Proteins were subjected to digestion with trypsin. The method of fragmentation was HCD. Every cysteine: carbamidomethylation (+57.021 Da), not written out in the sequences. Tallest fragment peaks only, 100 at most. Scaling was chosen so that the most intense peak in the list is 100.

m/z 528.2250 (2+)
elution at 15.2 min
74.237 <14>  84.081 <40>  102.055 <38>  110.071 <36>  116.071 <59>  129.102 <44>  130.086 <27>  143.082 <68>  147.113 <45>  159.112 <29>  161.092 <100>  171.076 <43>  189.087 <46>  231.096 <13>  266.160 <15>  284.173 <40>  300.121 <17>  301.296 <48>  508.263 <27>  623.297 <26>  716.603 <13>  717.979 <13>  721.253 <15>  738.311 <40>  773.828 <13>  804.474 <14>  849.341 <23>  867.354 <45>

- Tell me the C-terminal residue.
  Lysine, written K.

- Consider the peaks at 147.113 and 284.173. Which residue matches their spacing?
  The difference is 137.060, which corresponds to histidine (H), residue mass 137.059.

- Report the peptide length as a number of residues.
  Peptide length = 9 residues.

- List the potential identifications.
  * STEDDSHHK (confident)

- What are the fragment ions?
  147.113,y1
284.173,y2
508.263,y4
623.297,y5
738.311,y6
867.354,y7
189.087,b2
129.102,y1-H2O
130.086,y1-NH3
266.160,y2-H2O
849.341,y7-H2O
171.076,b2-H2O
300.121,b3-H2O
161.092,a2
231.096,internal TE
84.081,imm K-NH3
102.055,imm E
110.071,imm H